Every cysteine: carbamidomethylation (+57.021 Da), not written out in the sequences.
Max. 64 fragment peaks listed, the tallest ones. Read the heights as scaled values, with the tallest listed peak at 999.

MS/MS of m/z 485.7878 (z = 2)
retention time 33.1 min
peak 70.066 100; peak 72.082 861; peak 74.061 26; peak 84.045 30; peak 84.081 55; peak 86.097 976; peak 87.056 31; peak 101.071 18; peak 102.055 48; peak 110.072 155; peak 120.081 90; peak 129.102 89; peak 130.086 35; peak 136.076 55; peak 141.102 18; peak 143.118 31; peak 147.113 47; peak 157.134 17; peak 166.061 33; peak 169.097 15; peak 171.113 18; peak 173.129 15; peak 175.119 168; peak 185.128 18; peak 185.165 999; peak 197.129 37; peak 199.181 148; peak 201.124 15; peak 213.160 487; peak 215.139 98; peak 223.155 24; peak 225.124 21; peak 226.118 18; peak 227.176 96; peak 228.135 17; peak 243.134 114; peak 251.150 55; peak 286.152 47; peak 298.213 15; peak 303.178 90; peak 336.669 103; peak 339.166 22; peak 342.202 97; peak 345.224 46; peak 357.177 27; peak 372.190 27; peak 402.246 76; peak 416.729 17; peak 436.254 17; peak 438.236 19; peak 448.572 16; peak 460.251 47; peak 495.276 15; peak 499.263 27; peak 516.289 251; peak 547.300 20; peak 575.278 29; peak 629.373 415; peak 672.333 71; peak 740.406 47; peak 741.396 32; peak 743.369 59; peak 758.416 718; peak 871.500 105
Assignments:
- 175.119: y1+ +R
- 303.178: y2+ +Q
- 402.246: y3+ +V
- 516.289: y4+ +N
- 629.373: y5+ +L
- 758.416: y6+ +E
- 871.500: y7+ +L
- 436.254: y7++
- 213.160: b2+ +VL
- 342.202: b3+ +E
- 286.152: y2-NH3+
- 499.263: y4-NH3+
- 740.406: y6-H2O+
- 741.396: y6-NH3+
- 185.165: a2+
- 215.139: internal LE-CO
- 225.124: internal LE-H2O
- 228.135: internal LN
- 243.134: internal LE
- 339.166: internal ELN-H2O
- 357.177: internal ELN
- 72.082: V immonium
- 84.045: E-H2O immonium
- 86.097: L/I immonium
- 87.056: N immonium
- 101.071: Q immonium
- 102.055: E immonium
Rank 1: VLELNVQR (prob. 99%)
Mods: none | Mass error: +0.3 ppm | Explained intensity: 78% | Backbone bonds with an ion: 7 of 7 | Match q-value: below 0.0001 | Protein match: D-amino-acid oxidase (thiO, Q0KF33) | Organism: Cupriavidus necator

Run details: Taxon: Cupriavidus necator H16. Sample details: strain: H16 (DSM 428); genome: GCA_000009285.2; material: whole cells; setting: chemostat steady state; medium: minimal medium, ammonium limitation (fructose carbon source); dilution rate: 0.20 per hour. Enzymatic digestion was performed using trypsin. Spectra were acquired by HCD fragmentation; the instrument was Q Exactive HF.